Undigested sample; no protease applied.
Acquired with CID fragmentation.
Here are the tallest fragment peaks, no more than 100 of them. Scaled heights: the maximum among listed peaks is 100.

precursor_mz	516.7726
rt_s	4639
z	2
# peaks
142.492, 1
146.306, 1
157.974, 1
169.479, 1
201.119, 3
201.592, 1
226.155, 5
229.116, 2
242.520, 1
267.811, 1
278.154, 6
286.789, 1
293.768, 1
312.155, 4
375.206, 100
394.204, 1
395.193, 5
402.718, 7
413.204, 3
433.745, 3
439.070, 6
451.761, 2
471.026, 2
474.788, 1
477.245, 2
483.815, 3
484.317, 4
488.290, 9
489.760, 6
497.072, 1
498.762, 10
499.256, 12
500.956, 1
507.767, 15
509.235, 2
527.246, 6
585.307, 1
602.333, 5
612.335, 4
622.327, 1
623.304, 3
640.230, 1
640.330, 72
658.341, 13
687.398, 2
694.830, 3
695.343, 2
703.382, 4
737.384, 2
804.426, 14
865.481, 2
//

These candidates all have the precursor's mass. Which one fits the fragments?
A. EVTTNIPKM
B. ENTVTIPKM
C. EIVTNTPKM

It's A: EVTTNIPKM.

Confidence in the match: 99%
Annotated peaks:
278.15 y2
375.21 y3
488.29 y4
602.33 y5
703.38 y6
804.43 y7
402.72 y7^2+
229.12 b2
658.34 b6
585.31 y5-17
394.20 y7-17^2+
312.16 b3-18
413.20 b4-18
527.25 b5-18
640.33 b6-18
737.38 b7-18
865.48 b8-18
507.77 precursor-18^2+
226.16 int PK